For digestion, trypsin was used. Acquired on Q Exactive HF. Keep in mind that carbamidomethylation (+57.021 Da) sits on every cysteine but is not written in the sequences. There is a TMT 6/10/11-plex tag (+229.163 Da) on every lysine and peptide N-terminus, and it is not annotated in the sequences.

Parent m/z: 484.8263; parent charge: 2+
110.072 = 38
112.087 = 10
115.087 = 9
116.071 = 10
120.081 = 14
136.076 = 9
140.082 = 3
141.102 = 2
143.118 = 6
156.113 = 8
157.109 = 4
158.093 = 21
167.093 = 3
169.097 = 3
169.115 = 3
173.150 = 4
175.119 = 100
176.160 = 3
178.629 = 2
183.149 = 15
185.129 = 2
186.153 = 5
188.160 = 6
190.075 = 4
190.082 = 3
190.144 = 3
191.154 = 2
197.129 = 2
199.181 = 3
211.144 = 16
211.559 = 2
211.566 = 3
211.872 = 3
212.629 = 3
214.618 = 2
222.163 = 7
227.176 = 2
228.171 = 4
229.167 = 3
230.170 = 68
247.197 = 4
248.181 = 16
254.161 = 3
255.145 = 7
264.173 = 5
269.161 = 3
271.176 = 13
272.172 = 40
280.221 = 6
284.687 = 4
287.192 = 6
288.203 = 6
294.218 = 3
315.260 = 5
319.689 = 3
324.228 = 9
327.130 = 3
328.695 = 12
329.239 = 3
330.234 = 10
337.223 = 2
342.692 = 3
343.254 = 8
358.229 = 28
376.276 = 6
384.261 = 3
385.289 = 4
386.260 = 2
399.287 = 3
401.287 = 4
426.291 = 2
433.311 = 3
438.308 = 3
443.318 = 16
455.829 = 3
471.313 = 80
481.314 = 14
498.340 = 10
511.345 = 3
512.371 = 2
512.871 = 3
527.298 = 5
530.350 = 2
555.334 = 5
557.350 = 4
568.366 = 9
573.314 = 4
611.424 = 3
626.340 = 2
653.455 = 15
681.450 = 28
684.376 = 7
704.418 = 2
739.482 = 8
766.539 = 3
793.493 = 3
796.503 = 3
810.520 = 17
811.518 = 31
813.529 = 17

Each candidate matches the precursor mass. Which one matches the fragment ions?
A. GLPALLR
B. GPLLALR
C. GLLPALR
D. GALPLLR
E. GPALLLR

Best fit: D

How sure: 99%
Ion assignments: 175.119 y1; 471.313 b3; 230.170 whole tag; 681.450 b5; 358.229 b2; 158.093 y1-NH3; 443.318 a3; 653.455 a5; 481.314 y4-NH3; 271.176 y2-NH3; 498.340 y4; 330.234 a2; 112.087 R-NH3 immonium; 568.366 b4; 324.228 internal LPL; 288.203 y2; 287.192 b1; 401.287 y3; 157.109 y1-H2O; 611.424 y5; 384.261 y3-NH3